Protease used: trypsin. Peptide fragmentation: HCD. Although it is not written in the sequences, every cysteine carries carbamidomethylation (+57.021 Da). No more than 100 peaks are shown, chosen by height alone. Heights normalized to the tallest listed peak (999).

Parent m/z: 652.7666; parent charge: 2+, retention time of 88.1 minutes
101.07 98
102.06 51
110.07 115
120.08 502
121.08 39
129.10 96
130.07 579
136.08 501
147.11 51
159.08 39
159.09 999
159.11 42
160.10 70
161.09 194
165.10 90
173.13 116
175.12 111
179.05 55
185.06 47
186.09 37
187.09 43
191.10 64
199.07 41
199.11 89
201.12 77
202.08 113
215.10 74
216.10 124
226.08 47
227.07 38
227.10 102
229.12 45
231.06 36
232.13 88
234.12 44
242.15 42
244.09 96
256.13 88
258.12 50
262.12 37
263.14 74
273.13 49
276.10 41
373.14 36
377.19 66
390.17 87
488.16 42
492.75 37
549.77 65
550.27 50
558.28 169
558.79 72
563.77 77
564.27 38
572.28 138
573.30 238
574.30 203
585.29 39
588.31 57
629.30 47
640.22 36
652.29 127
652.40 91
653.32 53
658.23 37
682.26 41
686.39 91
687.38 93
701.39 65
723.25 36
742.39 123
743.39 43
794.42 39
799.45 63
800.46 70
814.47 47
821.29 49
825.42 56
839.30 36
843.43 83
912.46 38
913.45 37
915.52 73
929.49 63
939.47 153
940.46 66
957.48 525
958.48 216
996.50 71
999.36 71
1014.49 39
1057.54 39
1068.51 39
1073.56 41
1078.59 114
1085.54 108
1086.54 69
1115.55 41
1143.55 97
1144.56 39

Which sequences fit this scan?
NEEDSTYFSNV
Estimated confidence: 99%

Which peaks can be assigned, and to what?
232.13: y2, 629.30: y5, 244.09: b2, 373.14: b3, 488.16: b4, 839.30: b7, 215.10: y2-17, 226.08: b2-18, 227.07: b2-17, 658.23: b6-18, 821.29: b7-18, 216.10: a2, 102.06: imm(E), 120.08: imm(F), 136.08: imm(Y), 121.08: imm(F) isotope

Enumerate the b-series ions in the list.
b2, b3, b4 and b7.

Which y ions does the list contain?
y2 and y5.